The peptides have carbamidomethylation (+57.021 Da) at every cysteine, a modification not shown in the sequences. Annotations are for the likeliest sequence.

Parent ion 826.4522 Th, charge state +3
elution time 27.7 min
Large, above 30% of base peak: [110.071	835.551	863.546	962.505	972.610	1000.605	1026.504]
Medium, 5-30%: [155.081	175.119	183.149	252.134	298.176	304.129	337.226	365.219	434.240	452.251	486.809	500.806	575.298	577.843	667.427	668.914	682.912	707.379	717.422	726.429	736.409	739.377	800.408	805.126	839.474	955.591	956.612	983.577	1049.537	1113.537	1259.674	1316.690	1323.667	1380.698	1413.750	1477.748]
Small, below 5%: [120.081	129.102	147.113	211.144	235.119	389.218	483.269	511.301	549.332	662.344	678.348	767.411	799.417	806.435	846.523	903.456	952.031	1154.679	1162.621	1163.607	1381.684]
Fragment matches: y1 175.119 | y5 575.298 | y7 800.408 | y9 1026.504 | y10 1113.537 | y12 1323.667 | y12^2 662.344 | y13 1380.698 | y14 1477.748 | y14^2 739.377 | b6 667.427 | b8 863.546 | b9 1000.605 | b9^2 500.806 | b10^2 549.332 | b11 1154.679 | b11^2 577.843 | b13^2 682.912 | b14^2 726.429 | b16^2 839.474 | b18^2 952.031 | y5-64 511.301 | y7-64 736.409 | y9-64 962.505 | y10-64 1049.537 | y11-64 1162.621 | y12-64 1259.674 | y13-64 1316.690 | y14-64 1413.750 | y14-64^2 707.379 | b8-17 846.523 | b9-17 983.577 | b14-18^2 717.422 | a8 835.551 | a9 972.610 | precursor-64^3 805.126 | int(GP) 155.081 | int(PL-28) 183.149 | int(PL) 211.144 | int(HP) 235.119 | int(PGP) 252.134 | int(PLS) 298.176 | int(PGPL) 365.219 | int(PGPLS) 452.251 | imm. H 110.071
Proposed peptide: RIINLGPVHPGPLSPEPQPM[+15.9949]GVR (prob. 90%)
Formula: C110H181N33O30S | Error: -1.0 ppm | Bond coverage: 10 of 22 | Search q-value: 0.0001 | Protein: Type 1 phosphatidylinositol 4,5-bisphosphate 4-phosphatase (PIP4P1, Q86T03) | Residues: 149-171 | Organism: Homo sapiens | Measured neutral mass: 2476.335 Da

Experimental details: The sample was taken from Homo sapiens. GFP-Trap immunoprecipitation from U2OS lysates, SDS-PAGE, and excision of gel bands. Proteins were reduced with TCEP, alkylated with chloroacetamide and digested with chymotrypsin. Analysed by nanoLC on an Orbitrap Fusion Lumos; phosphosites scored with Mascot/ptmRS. Fragmentation was carried out by HCD, with Orbitrap Fusion Lumos as the instrument.